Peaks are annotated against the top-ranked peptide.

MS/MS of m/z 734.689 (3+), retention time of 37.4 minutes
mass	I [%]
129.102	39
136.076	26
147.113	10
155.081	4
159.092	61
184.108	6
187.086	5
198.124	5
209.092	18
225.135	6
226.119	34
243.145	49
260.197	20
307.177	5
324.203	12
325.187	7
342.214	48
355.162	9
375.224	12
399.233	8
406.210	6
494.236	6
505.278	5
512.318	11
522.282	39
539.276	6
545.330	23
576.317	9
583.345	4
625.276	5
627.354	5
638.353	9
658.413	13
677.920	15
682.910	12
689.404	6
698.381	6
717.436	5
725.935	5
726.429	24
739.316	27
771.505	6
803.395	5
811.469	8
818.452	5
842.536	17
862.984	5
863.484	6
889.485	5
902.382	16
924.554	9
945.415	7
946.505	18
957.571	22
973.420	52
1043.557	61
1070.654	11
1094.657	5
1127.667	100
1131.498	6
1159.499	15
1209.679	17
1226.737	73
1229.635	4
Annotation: y1 147.113, y4 406.210, y5 505.278, y6 576.317, y7 689.404, y8 818.452, y9 889.485, y10 946.505, y11 1043.557, y11++ 522.282, y12 1229.635, b5 494.236, b6 625.276, b7 739.316, b8 902.382, b9 973.420, b10 1159.499, y1-H2O 129.102, a10 1131.498, internal PGA 226.119, internal PGAE 355.162, immonium Y 136.076, immonium W 159.092
Rank 1: HIGADMNYAWPGAEIAVMGAK (almost certain, 99%)
Share of listed intensity explained: 42% | Bond coverage: 14 of 20 | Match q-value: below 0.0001 | Taxon: Cellulophaga lytica | Precursor neutral mass: 2201.045 Da
Probably mixed in: NKVGLDALIGIDLK, 2+, precursor 734.94. Ions: b2 243.145, y2 260.197, b3 342.214, y3 375.224, b4 399.233, b5 512.318, y5 545.330, y6 658.413, b7 698.381, b8 811.469, y8 842.536, b9 924.554, b11 1094.657, y11 1127.667, b12 1209.679, y12 1226.737

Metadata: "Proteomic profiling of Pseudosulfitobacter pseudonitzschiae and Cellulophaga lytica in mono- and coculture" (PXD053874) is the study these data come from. The study's record names Cellulophaga lytica and Pseudosulfitobacter pseudonitzschiae. Experimental condition: material: cells from agar colonies; medium: RMAR agar (1.2% agar). Proteolytic enzyme: trypsin. Acquisition details: instrument Orbitrap Exploris 480, fragmentation HCD.